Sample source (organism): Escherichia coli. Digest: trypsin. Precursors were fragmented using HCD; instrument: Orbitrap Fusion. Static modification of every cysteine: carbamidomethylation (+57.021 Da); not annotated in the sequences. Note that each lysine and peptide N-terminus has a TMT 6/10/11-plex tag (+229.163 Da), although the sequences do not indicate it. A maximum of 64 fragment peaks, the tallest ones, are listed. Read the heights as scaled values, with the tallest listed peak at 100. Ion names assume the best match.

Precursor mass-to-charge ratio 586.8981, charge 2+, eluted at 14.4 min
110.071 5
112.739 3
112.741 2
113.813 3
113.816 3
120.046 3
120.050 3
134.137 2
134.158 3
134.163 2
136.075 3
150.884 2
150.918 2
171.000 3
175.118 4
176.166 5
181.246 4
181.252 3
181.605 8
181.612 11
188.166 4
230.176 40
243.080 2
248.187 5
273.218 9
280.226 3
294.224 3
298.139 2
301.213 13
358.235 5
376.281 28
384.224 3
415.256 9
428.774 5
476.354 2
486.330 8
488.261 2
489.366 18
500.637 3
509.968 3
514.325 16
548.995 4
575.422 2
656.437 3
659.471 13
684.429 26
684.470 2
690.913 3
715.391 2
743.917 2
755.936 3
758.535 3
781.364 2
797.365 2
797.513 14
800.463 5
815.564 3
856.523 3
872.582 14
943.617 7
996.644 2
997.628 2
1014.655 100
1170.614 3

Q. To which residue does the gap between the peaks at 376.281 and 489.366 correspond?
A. The separation is 113.085, consistent with leucine or isoleucine (L/I) at residue mass 113.084.

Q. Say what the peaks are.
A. 273.218: a1 | 301.213: b1 | 358.235: b2 | 376.281: y1 | 415.256: b3 | 486.330: a4 | 489.366: y2 | 514.325: b4 | 656.437: a6 | 659.471: y4 | 684.429: b6 | 758.535: y5 | 797.513: b7 | 815.564: y6 | 872.582: y7

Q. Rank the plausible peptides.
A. AGGVAVIK [99%]

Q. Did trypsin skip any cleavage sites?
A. Zero.